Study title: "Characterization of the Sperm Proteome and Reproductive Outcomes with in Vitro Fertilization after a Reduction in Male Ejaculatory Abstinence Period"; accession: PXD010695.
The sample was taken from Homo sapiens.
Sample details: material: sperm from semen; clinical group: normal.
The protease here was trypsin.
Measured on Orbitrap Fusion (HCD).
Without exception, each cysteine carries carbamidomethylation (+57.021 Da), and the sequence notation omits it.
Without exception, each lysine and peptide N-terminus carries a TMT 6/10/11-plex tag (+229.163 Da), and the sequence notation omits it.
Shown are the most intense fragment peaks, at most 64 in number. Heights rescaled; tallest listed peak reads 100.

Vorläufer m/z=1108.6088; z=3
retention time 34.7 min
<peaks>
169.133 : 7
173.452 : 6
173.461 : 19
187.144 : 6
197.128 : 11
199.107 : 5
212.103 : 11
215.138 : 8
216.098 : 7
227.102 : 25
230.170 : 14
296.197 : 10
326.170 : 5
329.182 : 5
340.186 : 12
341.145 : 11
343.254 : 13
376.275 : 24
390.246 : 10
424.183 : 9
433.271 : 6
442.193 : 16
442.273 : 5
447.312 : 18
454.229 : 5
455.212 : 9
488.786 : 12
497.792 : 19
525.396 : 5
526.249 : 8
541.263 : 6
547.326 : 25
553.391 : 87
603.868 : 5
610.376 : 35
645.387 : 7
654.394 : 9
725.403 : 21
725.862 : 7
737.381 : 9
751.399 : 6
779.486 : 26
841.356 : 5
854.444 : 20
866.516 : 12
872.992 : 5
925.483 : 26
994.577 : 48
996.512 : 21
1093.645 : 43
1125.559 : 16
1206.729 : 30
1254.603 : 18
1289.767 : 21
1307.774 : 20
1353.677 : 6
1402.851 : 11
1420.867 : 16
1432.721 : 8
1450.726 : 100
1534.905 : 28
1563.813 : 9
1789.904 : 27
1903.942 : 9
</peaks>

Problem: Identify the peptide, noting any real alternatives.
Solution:
1. LPIPESQVITINPELPVEEAAEDYAK	secure

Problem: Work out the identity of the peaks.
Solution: 1450.726 = y11, 553.391 = b3, 994.577 = b7, 1093.645 = b8, 610.376 = y3, 1206.729 = b9, 1534.905 = b12, 1789.904 = y14, 925.483 = y6, 779.486 = b5, 227.102 = int. PE, 376.275 = y1, 725.403 = y4, 996.512 = y7, 1289.767 = b10-H2O, 854.444 = y5, 1307.774 = b10, 1254.603 = y9, 447.312 = y2, 1125.559 = y8, 1420.867 = b11, 442.193 = int. PESQ, 230.170 = whole tag, 343.254 = b1, 340.186 = int. IPE, 866.516 = b6, 212.103 = int. NP, 197.128 = int. PV, 341.145 = int. NPE, 1402.851 = b11-H2O, 1903.942 = y15, 1563.813 = y12, 455.212 = int. PVEE, 1432.721 = y11-H2O, 526.249 = int. PVEEA, 215.138 = int. IT, 216.098 = int. SQ, 725.862 = y11(2+), 169.133 = int. PV-CO, 541.263 = int. PESQV, 187.144 = int. IT-CO, 1353.677 = y10, 199.107 = int. PE-CO, 525.396 = a3, 326.170 = int. PVE, 329.182 = int. TIN, 454.229 = int. INPE

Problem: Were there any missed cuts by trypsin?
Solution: No missed cleavages.